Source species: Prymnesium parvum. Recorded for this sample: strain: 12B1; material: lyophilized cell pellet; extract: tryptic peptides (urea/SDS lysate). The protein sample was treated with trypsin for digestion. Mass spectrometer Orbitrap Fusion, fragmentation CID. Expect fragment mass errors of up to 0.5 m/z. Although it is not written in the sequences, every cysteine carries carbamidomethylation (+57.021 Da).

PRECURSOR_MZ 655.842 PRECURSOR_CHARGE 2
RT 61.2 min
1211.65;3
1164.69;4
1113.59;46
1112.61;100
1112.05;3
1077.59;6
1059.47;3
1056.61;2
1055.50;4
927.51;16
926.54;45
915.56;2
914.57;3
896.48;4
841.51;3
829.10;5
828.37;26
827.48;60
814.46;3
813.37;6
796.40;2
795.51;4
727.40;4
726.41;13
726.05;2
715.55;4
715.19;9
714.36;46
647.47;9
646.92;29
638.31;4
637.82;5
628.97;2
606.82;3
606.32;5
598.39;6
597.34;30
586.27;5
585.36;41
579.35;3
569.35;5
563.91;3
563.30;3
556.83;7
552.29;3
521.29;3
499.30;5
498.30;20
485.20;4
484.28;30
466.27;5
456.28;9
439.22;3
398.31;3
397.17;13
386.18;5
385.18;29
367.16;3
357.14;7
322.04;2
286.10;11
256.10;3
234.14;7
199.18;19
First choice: VVGEVLESTYSK, firm, 99%
Modifications: none | Elemental formula: C58H95N13O21 | Backbone bonds with an ion: 11 of 11 | Protein match: Enoyl reductase (ER) domain-containing protein (AB1Y20_000093, A0AB34K769) | Location: 84-95 | Neutral mass: 1309.669 Da | Order taken from the database: none
Peak annotations:
y2: 234.14
y3: 397.17
y4: 498.30
y5: 585.36
y6: 714.36
y7: 827.48
y8: 926.54
y9: 1055.50
y10: 1112.61
y10^2: 556.83
y11: 1211.65
y11^2: 606.32
b2: 199.18
b3: 256.10
b4: 385.18
b5: 484.28
b6: 597.34
b7: 726.41
b8: 813.37
b9: 914.57
b10: 1077.59
b11: 1164.69
b4-H2O: 367.16
b5-H2O: 466.27
b6-H2O: 579.35
b8-H2O: 795.51
b9-H2O: 896.48
b10-H2O: 1059.47
a4: 357.14
a5: 456.28
a6: 569.35
p-H2O^2: 646.92
b4 13C: 386.18
y3 13C: 398.31
b5 13C: 485.20
y4 13C: 499.30
y5 13C: 586.27
b6 13C: 598.39
y6 13C: 715.19
b7 13C: 727.40
b8-H2O 13C: 796.40
b8 13C: 814.46
y7 13C: 828.37
b9 13C: 915.56
y8 13C: 927.51
y9 13C: 1056.61
y10 13C: 1113.59